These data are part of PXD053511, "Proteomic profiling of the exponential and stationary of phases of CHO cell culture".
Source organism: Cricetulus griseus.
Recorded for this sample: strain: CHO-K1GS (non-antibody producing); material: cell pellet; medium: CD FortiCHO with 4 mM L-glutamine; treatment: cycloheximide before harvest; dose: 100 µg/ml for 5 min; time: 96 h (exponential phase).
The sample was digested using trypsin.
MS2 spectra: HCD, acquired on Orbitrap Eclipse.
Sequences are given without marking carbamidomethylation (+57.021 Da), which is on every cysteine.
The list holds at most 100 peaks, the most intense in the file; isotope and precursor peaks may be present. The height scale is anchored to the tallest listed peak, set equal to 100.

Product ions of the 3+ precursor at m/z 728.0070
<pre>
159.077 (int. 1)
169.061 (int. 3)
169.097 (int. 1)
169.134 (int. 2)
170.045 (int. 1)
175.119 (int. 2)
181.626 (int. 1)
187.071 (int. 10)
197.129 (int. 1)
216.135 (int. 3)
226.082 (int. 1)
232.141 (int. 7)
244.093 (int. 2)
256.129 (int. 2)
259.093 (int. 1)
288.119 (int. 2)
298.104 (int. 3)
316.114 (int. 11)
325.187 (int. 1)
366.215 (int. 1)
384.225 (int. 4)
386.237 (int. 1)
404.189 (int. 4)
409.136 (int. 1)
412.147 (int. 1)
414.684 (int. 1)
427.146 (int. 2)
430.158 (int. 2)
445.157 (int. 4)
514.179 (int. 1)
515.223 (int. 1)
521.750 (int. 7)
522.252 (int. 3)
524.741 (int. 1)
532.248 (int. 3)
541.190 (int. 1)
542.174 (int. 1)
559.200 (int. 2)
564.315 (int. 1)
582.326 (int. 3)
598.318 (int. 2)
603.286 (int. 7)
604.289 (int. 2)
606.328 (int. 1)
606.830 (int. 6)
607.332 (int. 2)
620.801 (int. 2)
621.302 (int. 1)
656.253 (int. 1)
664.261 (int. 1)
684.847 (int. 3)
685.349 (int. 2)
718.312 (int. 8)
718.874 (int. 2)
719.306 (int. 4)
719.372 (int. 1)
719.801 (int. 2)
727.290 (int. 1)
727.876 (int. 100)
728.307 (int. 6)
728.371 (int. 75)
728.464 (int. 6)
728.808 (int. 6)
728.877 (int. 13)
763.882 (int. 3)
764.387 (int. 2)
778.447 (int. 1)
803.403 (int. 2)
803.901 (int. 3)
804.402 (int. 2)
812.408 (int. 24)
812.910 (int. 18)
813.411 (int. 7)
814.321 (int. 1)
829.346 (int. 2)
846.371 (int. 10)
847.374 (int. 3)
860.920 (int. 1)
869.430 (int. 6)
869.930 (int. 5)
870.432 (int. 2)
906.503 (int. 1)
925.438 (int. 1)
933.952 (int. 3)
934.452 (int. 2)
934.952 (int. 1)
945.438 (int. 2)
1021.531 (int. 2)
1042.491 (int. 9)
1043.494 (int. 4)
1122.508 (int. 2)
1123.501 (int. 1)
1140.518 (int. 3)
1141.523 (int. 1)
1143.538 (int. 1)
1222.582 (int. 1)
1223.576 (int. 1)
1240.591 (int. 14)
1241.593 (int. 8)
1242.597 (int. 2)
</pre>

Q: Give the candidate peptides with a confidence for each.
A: [Acetyl]-SGEENPASKPTPVQDAQGDGR
Confidence: almost certain
Alternative assignments: none in contention

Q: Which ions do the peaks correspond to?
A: a2 = 159.077, b2-H2O = 169.061, internal PA = 169.097, internal PV-CO = 169.134, y1 = 175.119, b2 = 187.071, internal PV = 197.129, internal SK = 216.135, internal EN-H2O = 226.082, y2 = 232.141, internal EN = 244.093, internal PAS = 256.129, internal EE = 259.093, a3 = 288.119, b3-H2O = 298.104, b3 = 316.114, internal PVQ = 325.187, internal PASK = 384.225, y4 = 404.189, y8-H2O^2 = 414.684, b4-H2O = 427.146, internal GEEN = 430.158, b4 = 445.157, y5-NH3 = 515.223, y10^2 = 521.750, y10^2 M+1 = 522.252, y5 = 532.248, b5-H2O = 541.190, b5-NH3 = 542.174, b5 = 559.200, internal PASKPT = 582.326, y6 = 603.286, y6 M+1 = 604.289, y12^2 = 620.801, y12^2 M+1 = 621.302, b6 = 656.253, y13^2 = 684.847, y13^2 M+1 = 685.349, y7 = 718.312, y15^2 = 763.882, y15^2 M+1 = 764.387, y16-H2O^2 = 803.403, y16-NH3^2 = 803.901, y16-NH3^2 M+1 = 804.402, y16^2 = 812.408, y16^2 M+1 = 812.910, y16^2 M+2 = 813.411, b8 = 814.321, y8-NH3 = 829.346, y8 = 846.371, y8 M+1 = 847.374, y17-NH3^2 = 860.920, y17^2 = 869.430, y17^2 M+1 = 869.930, y17^2 M+2 = 870.432, y18-NH3^2 = 925.438, y18^2 = 933.952, y18^2 M+1 = 934.452, y18^2 M+2 = 934.952, y9 = 945.438, y10 = 1042.491, y10 M+1 = 1043.494, b11-H2O = 1122.508, b11 = 1140.518, b11 M+1 = 1141.523, y11 = 1143.538, y12-H2O = 1222.582, y12-H2O M+1 = 1223.576, y12 = 1240.591, y12 M+1 = 1241.593, y12 M+2 = 1242.597

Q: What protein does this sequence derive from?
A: Platelet-activating factor acetylhydrolase IB subunit alpha1 (Pafah1b3, A0A9J7GHW1), residues 47 to 67; the same sequence is also encoded elsewhere (other genes: 1).

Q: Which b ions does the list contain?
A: b2, b3, b4, b5, b6, b8 and b11.

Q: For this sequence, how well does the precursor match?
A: Taking 728.0051 as the calculated m/z, the error equals +2.6 ppm.

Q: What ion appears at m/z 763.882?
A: mz=763.882; ion=y15^2; description=the last 15 residues (ASKPTPVQDAQGDGR), charge 2+